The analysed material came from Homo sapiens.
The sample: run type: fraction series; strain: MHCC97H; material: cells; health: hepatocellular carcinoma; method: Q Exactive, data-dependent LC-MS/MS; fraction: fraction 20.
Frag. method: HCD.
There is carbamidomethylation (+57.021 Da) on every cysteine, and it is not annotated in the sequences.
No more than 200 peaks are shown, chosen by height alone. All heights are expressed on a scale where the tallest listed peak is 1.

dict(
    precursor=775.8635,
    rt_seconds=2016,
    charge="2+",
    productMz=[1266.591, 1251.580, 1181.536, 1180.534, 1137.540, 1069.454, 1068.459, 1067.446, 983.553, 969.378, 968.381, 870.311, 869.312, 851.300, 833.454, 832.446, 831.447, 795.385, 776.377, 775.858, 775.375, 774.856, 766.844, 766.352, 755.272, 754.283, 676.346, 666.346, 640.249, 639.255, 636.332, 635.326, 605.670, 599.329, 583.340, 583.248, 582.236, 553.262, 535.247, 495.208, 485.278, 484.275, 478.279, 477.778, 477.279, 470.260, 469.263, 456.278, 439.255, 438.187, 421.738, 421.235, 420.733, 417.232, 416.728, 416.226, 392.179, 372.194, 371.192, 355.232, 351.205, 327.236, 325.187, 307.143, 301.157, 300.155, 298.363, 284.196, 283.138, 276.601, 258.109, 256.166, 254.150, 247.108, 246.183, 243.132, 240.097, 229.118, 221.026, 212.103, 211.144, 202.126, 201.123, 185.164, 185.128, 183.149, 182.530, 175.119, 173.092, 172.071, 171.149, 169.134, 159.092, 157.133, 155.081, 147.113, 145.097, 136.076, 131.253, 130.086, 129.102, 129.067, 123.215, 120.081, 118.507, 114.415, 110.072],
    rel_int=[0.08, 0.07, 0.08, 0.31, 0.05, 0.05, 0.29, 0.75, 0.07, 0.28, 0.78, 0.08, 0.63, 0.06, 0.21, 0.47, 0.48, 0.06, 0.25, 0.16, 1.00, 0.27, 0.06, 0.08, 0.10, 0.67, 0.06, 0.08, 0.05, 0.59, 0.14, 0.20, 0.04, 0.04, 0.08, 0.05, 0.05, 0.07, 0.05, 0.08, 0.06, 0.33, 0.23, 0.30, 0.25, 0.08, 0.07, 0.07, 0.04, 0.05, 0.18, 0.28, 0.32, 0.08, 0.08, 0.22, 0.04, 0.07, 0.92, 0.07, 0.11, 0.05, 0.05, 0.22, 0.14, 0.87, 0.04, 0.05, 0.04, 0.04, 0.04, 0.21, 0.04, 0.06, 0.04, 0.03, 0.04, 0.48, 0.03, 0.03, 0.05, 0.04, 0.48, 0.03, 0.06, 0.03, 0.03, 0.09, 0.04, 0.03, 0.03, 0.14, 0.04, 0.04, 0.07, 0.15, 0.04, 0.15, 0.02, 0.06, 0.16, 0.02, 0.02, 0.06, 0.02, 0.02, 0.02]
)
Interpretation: DIAALVVDN(deam)GSGMCK
Chance of being right: 99%
PTMs: deamidation on N9 | Chemical formula: C63H107N17O24S2 | Calculated monoisotopic mass: 1549.7116 Da | Precursor error: +0.5 ppm
Interpreted peaks: 147.113 = y1; 307.143 = y2; 438.187 = y3; 495.208 = y4; 582.236 = y5; 639.255 = y6; 754.283 = y7; 869.312 = y8; 968.381 = y9; 1067.446 = y10; 1180.534 = y11; 1251.580 = y12; 229.118 = b2; 300.155 = b3; 371.192 = b4; 484.275 = b5; 583.340 = b6; 129.102 = y1-H2O; 130.086 = y1-NH3; 851.300 = y8-H2O; 201.123 = a2; 456.278 = a5; 775.858 = p++; 157.133 = int IA-CO; 185.128 = int IA; 256.166 = int IAA; 284.196 = int ALV; 355.232 = int AALV; 202.126 = a2 isotope; 301.157 = b3 isotope; 372.194 = b4 isotope; 485.278 = b5 isotope; 870.311 = y8 isotope; 969.378 = y9 isotope; 1181.536 = y11 isotope